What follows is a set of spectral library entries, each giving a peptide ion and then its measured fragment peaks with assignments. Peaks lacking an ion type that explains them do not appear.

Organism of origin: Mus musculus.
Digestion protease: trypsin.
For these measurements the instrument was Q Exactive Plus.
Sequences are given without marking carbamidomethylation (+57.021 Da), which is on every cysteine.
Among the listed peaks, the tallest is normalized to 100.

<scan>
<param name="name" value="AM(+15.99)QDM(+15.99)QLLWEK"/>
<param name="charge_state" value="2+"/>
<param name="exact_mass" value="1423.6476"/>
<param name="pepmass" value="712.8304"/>
<m_z>129.102 147.112 462.231 102.055 101.071 159.091 219.079 276.154 258.146 130.086 575.317 688.400 155.080 963.488</m_z>
<relInt>100 62 62 48 47 44 40 40 38 20 18 16 14 11</relInt>
<label>"y1-H2O" "y1" "y3" "imm E" "imm Q" "imm W" "b2" "y2" "y2-H2O" "y1-NH3" "y4" "y5" "b2-CH4SO" "y7"</label>
</scan>
Est. probability: 99%

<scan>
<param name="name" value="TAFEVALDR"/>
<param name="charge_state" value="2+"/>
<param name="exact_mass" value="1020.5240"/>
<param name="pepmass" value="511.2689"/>
<m_z>86.097 120.081 145.097 573.334 849.443 72.081 173.092 702.377 474.266 175.119 102.055 277.118 249.123 84.045 74.061 191.118 219.111 185.128 403.230 171.113 320.160 684.361 88.040 386.203 273.119 287.173</m_z>
<relInt>100 81 57 43 40 40 33 33 31 29 26 22 22 20 18 11 7 6 6 6 6 5 4 4 2 2</relInt>
<label>"imm L/I" "imm F" "a2" "y5" "y7" "imm V" "b2" "y6" "y4" "y1" "imm E" "internal FE" "internal FE-CO" "imm E-H2O" "a1" "internal AF-CO" "internal AF" "internal AL" "y3" "internal VA" "b3" "y6-H2O" "imm D" "y3-NH3" "y2-NH3" "y5^2"</label>
</scan>
Est. probability: 99%

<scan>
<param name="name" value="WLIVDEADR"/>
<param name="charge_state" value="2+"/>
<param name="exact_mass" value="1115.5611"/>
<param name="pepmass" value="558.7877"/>
<m_z>86.097 817.402 272.175 704.319 300.170 159.091 175.119 490.223 605.250 930.492 199.180 185.165 227.175 361.181 84.045 102.055 213.159</m_z>
<relInt>100 45 39 21 18 18 17 13 13 10 8 7 6 5 4 4 2</relInt>
<label>"imm L/I" "y7" "a2" "y6" "b2" "imm W" "y1" "y4" "y5" "y8" "internal LI-CO" "internal IV-CO" "internal LI" "y3" "imm E-H2O" "imm E" "internal IV"</label>
</scan>
Est. probability: 99%